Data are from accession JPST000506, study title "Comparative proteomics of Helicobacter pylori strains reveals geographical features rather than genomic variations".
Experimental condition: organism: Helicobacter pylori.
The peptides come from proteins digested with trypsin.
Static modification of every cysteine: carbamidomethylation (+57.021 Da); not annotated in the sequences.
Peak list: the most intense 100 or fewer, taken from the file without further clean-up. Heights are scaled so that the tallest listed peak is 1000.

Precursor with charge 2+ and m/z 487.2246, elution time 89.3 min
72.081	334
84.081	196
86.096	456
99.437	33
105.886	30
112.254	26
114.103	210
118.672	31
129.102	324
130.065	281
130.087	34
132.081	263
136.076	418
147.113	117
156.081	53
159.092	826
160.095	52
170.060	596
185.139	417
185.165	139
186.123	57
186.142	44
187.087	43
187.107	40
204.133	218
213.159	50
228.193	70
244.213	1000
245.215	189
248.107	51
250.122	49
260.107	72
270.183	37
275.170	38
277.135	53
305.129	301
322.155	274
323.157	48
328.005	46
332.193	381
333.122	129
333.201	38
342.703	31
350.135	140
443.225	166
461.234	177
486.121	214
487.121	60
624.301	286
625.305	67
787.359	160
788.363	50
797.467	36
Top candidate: WYYEGAGK - confident
Modifications: none; Theoretical neutral mass: 972.4341 Da; Precursor mass error: +0.5 ppm; Measured neutral mass: 972.435 Da
Assignments: 84.081 Imm-K-NH3, 129.102 y1-H2O, 130.087 y1-NH3, 136.076 Imm-Y, 147.113 y1, 159.092 Imm-W, 160.095 Imm-W iso1, 186.123 y2-H2O, 187.107 y2-NH3, 204.133 y2, 275.170 y3, 322.155 a2, 323.157 a2 iso1, 332.193 y4, 350.135 YEG internal, 443.225 y5-H2O, 461.234 y5, 624.301 y6, 625.305 y6 iso1, 787.359 y7, 788.363 y7 iso1